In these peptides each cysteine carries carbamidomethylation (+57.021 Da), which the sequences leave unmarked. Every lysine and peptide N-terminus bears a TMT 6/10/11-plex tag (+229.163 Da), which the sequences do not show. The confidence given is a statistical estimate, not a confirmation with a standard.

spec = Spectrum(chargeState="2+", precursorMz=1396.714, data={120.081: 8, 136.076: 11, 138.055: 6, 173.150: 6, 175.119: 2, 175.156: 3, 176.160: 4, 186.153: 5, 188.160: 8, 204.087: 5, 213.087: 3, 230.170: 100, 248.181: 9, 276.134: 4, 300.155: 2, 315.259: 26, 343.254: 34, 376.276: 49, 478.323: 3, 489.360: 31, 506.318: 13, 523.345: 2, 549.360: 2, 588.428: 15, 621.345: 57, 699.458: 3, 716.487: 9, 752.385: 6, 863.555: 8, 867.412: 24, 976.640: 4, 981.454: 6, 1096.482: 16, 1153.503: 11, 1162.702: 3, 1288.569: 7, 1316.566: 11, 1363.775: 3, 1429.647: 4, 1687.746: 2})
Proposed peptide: IYDM[Oxidation]DNDGFISNGELFQVLK
Certainty: high
Chemical formula: C120[13C]8H196N26[15N]2O39S
Matched intensity: 78%
Precursor neutral mass: 2791.413 Da
Order not shown by the fragments: M4-F9, S11-N12
Fragment annotation: intact tag = 230.170, b3 = 621.345, y1 = 376.276, b1 = 343.254, y2 = 489.360, a1 = 315.259, y3 = 588.428, b2 = 506.318, imm(Y) = 136.076, b9 = 1316.566, y4 = 716.487, y5 = 863.555, imm(F) = 120.081, a9 = 1288.569, y6 = 976.640, int(FQ) = 276.134, b10 = 1429.647, a2 = 478.323, y8 = 1162.702, y4-NH3 = 699.458, y10 = 1363.775, b13 = 1687.746, int(GEL) = 300.155

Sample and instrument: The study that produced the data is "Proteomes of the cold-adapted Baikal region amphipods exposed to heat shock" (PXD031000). Digestion protease: trypsin. These spectra were measured on Q Exactive. Fragment m/z values are singly charged equivalents where a charge could be assigned, and as recorded otherwise.